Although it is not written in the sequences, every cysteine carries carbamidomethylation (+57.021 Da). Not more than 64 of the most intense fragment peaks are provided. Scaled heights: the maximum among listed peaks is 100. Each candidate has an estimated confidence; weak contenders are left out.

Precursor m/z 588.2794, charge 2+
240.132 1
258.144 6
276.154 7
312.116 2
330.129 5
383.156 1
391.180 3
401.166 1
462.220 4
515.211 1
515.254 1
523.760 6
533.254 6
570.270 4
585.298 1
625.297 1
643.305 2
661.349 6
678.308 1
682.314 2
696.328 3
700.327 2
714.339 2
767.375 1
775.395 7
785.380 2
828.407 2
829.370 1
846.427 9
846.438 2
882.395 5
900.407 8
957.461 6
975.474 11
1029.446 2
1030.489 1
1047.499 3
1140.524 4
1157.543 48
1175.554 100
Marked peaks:
276.154 y_2
391.180 y_3
462.220 y_4
533.254 y_5
661.349 y_6
775.395 y_7
846.427 y_8
975.474 y_9
523.760 y_10++
330.129 b_3
401.166 b_4
515.211 b_5
643.305 b_6
714.339 b_7
785.380 b_8
900.407 b_9
1029.446 b_10
258.144 y_2-H2O
515.254 y_5-H2O
828.407 y_8-H2O
957.461 y_9-H2O
312.116 b_3-H2O
383.156 b_4-H2O
625.297 b_6-H2O
696.328 b_7-H2O
767.375 b_8-H2O
882.395 b_9-H2O
1175.554 precursor
Peptide call: EAEANKAADEK [0.99]
PTMs: none; Elemental formula: C47H78N14O21; Calculated monoisotopic mass: 1174.5466 Da; Intensity explained: 75%; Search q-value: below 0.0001; Taxon: Caulobacter vibrioides; Neutral mass: 1174.544 Da; Stretches of unproven order: none

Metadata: The specimen is from Caulobacter vibrioides NA1000. Experimental condition: strain: NA1000; medium: PYE. The peptides result from digestion with trypsin. Spectra from timsTOF Pro.